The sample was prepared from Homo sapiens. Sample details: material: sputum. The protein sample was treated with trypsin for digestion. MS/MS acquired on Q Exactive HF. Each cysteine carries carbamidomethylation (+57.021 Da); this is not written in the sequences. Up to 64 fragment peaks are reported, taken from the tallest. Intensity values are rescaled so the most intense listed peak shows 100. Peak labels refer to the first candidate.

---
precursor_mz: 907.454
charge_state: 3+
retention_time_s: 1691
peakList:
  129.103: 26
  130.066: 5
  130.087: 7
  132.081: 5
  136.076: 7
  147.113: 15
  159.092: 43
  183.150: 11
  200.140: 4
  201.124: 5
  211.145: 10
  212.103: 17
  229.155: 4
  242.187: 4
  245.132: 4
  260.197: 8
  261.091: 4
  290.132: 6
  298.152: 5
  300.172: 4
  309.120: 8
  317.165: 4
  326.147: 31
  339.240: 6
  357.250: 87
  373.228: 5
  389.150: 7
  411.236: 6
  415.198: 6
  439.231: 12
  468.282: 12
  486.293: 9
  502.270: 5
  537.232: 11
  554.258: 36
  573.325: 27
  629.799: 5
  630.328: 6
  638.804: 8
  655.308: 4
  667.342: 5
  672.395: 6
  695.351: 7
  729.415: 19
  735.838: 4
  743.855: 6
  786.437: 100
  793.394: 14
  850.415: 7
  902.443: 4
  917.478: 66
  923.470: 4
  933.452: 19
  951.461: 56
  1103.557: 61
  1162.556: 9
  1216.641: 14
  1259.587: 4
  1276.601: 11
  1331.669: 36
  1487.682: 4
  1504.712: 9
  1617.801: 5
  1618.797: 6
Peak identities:
147.113,y1 +K
260.197,y2 +L
357.250,y3 +P
486.293,y4 +E
573.325,y5 +S
672.395,y6 +V
729.415,y7 +G
786.437,y8 +G
917.478,y9 +M
1103.557,y10 +W
1216.641,y11 +I
1331.669,y12 +D
242.187,b2 +KL
373.228,b3 +M
502.270,b4 +E
630.328,b5 +Q
793.394,b6 +Y
850.415,b7 +G
951.461,b8 +T
1162.556,b10 +PN
1276.601,b11 +N
638.804,b11(2+)
695.351,b12(2+) +I
1504.712,b13 +D
1617.801,b14 +I
902.443,b15(2+) +W
129.103,y1-18
130.087,y1-17
339.240,y3-18
468.282,y4-18
933.452,b8-18
629.799,b11-18(2+)
1487.682,b13-17
743.855,b13-18(2+)
923.470,a8
183.150,internal PL-28
211.145,internal PL
212.103,internal PN
245.132,internal LM
261.091,internal ME
300.172,internal IW
326.147,internal PNN
389.150,internal MEQ
415.198,internal DIW
439.231,internal PNNI
554.258,internal PNNID
667.342,internal PNNIDI
136.076,immonium Y
159.092,immonium W
1618.797,b14 isotope
Hits:
1. KLMEQYGTPNNIDIWMGGVSEPLK, 0.99
PTMs: none
Calculated monoisotopic mass: 2719.3350 Da
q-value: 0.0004
Source protein: Myeloperoxidase (MPO, P05164)
Observed mass: 2719.340 Da
Residues whose order the peaks leave open: K1-L2, P9-N10